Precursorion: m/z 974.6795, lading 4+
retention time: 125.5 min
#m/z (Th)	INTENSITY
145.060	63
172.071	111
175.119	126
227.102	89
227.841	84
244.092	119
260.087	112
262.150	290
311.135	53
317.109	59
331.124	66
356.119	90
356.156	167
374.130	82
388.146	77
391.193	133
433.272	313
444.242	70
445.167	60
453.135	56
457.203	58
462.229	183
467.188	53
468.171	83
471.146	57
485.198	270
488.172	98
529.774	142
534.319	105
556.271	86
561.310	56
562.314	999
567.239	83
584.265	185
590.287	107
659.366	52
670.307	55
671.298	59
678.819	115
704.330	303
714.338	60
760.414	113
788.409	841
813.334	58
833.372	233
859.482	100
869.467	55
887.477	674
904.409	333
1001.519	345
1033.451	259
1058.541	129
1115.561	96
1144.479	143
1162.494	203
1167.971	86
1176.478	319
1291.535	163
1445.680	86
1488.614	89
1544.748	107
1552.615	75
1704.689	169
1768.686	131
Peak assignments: b2+ 562.314, b4+ 788.409, b5+ 887.477, b6+ 1001.519, y8+ 904.409, y21++ 1176.478, b1+ 433.272, y6+ 704.330, y2+ 262.150, internal-PSGNE 485.198, y9+ 1033.451, y7+ 833.372, y10+ 1162.494, internal-PSGNEV 584.265, y4+ 462.229, y15-CH4SO+ 1704.689, internal-PSGN 356.156, y11+ 1291.535, y10-H2O+ 1144.479, y3+ 391.193, y15+ 1768.686, b7+ 1058.541, y1+ 175.119, internal-NE 244.092, a4+ 760.414, internal-SGD 260.087, internal-NG 172.071, y5+ 590.287, b13+ 1544.748, a2+ 534.319, a5+ 859.482, b8+ 1115.561, internal-EP 227.102, y13-CH4SO+ 1488.614, b12+ 1445.680, y21-NH3++ 1167.971, internal-SGNE 388.146, y13+ 1552.615, internal-SEN 331.124, internal-GS 145.060, internal-GSGD 317.109, b5-H2O+ 869.467, b3+ 659.366
Proposed peptide: (+304.21)-QEPEVNGGSGDAVPSGNEVSENM(+15.99)EEEAENQAESR [almost certain]
Theoretical neutral mass: 3894.6894 Da; Explained intensity: 85%; Bonds covered: 23 of 33; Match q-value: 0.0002; Protein match: Nuclear autoantigenic sperm protein (NASP, P49321); Precursor neutral mass: 3894.689 Da; Order not fixed by the main ion series: S9-A12, P14-V19, S20-E21, N22-M23

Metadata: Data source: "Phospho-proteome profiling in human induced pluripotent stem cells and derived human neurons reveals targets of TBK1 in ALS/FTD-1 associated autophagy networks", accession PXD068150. Species of origin: Homo sapiens. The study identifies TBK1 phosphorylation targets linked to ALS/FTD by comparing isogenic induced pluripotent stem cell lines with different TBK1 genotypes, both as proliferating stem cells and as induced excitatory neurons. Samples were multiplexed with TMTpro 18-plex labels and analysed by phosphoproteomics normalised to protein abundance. Cell pellets lysed in guanidine HCl, reduced, alkylated, LysC/trypsin digested, TMTpro 18-plex labelled and pooled; TiO2 phosphopeptide enrichment with flow-through kept; high-pH reversed-phase fractionation; Orbitrap LC-MS/MS with HCD MS2. Recorded for this sample: method: TMTpro 18-plex, Orbitrap HCD MS2. The protease here was trypsin. Frag. method: HCD.